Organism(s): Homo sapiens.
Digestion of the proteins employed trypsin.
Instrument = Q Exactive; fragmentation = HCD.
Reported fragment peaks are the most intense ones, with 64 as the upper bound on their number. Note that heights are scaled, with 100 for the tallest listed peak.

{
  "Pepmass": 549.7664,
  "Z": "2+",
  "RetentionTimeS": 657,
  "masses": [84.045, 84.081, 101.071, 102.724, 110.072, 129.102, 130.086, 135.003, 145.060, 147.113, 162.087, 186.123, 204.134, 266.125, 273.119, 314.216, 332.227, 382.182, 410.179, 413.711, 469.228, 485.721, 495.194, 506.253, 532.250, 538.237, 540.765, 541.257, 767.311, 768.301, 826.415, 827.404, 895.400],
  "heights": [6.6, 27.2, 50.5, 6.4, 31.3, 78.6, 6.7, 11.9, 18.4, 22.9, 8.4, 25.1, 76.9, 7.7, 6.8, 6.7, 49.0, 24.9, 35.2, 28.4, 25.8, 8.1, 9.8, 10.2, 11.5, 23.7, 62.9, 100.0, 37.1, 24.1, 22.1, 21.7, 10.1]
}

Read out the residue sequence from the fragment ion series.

Taking the precursor at m/z 549.7664 with its charge of 2+, we get a neutral mass of 1097.518 Da.

y ladder (C-terminus first), start = water + proton (19.018):
y1 147.113: +128.095 = K
y2 204.134: +57.021 = G
y3 332.227: +128.093 = K
y? 826.415: +494.188 = an unassigned stretch
Final y -> MH+: 272.11 = an unassigned stretch

b ladder from the N-terminus, baseline proton = 1.007:
b2 145.060: +144.053 = a mass that would fit G + S
b3 273.119: +128.059 = Q
b4 410.179: +137.060 = H
b5 538.237: +128.058 = Q
b7 767.311: +229.074 = a mass that would fit D + N
b8 895.400: +128.089 = K
From the end of the b ladder to the whole peptide (MH+, less water): 185.11 = a mass that would fit G + K

From these steps alone: {144.053}QHQ{229.074}KGK.

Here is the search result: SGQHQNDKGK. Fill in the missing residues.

SG accounts for the 144.053 gap (calc. 144.053).
ND accounts for the 229.074 gap (calc. 229.070).
The peptide's calculated mass is 1097.521 Da.

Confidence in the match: 0.99
Matched peaks:
84.045: immonium Q-NH3
84.081: immonium K-NH3
101.071: immonium Q
110.072: immonium H
129.102: y1-H2O
130.086: y1-NH3
145.060: b2
147.113: y1
186.123: y2-H2O
204.134: y2
266.125: internal-QH
273.119: b3
314.216: y3-H2O
332.227: y3
382.182: a4
410.179: b4
413.711: y7++
469.228: y8-NH3++
495.194: internal-HQND
506.253: y9++
538.237: b5
540.765: prec-H2O++
541.257: prec-NH3++
767.311: b7
826.415: y7
895.400: b8